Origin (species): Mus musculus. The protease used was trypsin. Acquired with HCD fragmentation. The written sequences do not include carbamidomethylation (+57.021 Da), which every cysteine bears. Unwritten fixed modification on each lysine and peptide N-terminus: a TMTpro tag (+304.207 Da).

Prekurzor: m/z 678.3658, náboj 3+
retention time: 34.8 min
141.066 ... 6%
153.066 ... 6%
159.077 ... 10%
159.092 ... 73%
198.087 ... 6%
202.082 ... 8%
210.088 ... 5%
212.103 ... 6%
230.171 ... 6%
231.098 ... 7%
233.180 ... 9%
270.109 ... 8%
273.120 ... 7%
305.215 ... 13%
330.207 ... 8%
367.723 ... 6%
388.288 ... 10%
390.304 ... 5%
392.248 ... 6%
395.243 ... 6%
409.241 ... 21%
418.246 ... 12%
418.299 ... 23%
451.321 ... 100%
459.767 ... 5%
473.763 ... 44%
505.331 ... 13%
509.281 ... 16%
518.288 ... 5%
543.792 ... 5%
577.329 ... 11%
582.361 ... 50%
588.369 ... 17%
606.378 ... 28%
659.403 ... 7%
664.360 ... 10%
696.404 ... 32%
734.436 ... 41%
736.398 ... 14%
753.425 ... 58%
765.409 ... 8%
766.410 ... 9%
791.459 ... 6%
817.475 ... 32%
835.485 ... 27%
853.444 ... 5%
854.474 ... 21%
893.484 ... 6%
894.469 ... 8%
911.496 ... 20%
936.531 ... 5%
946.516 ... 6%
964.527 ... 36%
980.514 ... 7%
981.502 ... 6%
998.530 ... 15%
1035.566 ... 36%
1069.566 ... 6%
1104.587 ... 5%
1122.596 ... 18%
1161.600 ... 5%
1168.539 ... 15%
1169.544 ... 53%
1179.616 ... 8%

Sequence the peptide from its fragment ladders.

The neutral mass calculated from the precursor m/z 678.3658 and charge 3+ is 2032.076 Da.

In the y series, reading runs from the C-terminus and begins at water plus a proton (19.018):
y1 451.321: +432.303 = K(+304.21)
y2 582.361: +131.040 = M
y3 696.404: +114.043 = N
y4 753.425: +57.021 = G
y5 854.474: +101.049 = T
y6 911.496: +57.022 = G
y7 998.530: +87.034 = S
y8 1069.566: +71.036 = A
Last y ion to whole peptide (MH+): 963.52 = a gap that this step does not resolve

Reading from the N-terminal end, the b series starts at a proton (1.007):
b1 418.299: +417.292 = L/I with the terminal +304.21
b2 505.331: +87.032 = S
b3 606.378: +101.047 = T
b? 734.436: +128.058 = a gap that fits Q, or A + G (order open)
b? 835.485: +101.049 = T
b? 964.527: +129.042 = E
b? 1035.566: +71.039 = A
b? 1122.596: +87.030 = S
b? 1179.616: +57.020 = G

Together the steps give LST<gap 128.058>TEASGTGNMK, with each open stretch written as its mass. Each L may be isoleucine.

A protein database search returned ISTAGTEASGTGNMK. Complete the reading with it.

128.058: AG, 128.059 by calculation
Peptide mass: 2032.076 Da (calculated).

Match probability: 99%
Peak labels: {"internal-GT-H2O": 141.066, "internal-GT": 159.077, "internal-TE": 231.098, "internal-TGN": 273.120, "whole tag": 305.215, "a1": 390.304, "b1": 418.299, "y1": 451.321, "b2": 505.331, "y2": 582.361, "b3-H2O": 588.369, "b3": 606.378, "b4-H2O": 659.403, "y3": 696.404, "b5": 734.436, "y4-NH3": 736.398, "y4": 753.425, "b6-H2O": 817.475, "b6": 835.485, "y5": 854.474, "y6-H2O": 893.484, "y6-NH3": 894.469, "y6": 911.496, "a7": 936.531, "b7-H2O": 946.516, "b7": 964.527, "y7-H2O": 980.514, "y7-NH3": 981.502, "y7": 998.530, "b8": 1035.566, "y8": 1069.566, "b9-H2O": 1104.587, "b9": 1122.596, "b10-H2O": 1161.600, "b10": 1179.616}